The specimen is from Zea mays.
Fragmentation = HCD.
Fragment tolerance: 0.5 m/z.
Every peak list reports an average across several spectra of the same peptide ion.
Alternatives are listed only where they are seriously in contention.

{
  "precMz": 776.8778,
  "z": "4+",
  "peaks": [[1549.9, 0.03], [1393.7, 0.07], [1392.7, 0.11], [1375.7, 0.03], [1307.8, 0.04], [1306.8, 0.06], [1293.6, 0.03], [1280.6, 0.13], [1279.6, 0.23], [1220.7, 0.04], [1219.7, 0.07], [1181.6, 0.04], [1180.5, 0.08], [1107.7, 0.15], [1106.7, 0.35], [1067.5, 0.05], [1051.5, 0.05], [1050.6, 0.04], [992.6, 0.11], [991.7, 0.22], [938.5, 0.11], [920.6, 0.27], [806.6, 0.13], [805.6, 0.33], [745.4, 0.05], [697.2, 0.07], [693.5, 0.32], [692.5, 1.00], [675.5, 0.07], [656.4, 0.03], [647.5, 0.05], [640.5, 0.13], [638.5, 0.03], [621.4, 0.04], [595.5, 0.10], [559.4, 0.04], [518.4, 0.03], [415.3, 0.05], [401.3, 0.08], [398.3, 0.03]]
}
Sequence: VNQMADRYWDLYAGDSLDADLPGHLLR
How sure: 0.99
PTMs: none; Molecular formula: C137H206N38O43S; Calculated monoisotopic mass: 3103.4822 Da; Matched intensity: 84%; Cleavages seen: 12 of 26; Order not shown by the fragments: V1-D10, A13-D15, G23-H24, L25-R27
Peak identities:
mz,ion
401.3,y3
595.5,y5
640.5,b10²⁺
675.5,y6-NH3
692.5,y6
693.5,y6+i
697.2,b11²⁺
805.6,y7
806.6,y7+i
920.6,y8
991.7,y9
992.6,y9+i
1106.7,y10
1107.7,y10+i
1219.7,y11
1220.7,y11+i
1279.6,b10
1280.6,b10+i
1306.8,y12
1375.7,b11-NH3
1392.7,b11
1393.7,b11+i
1549.9,y15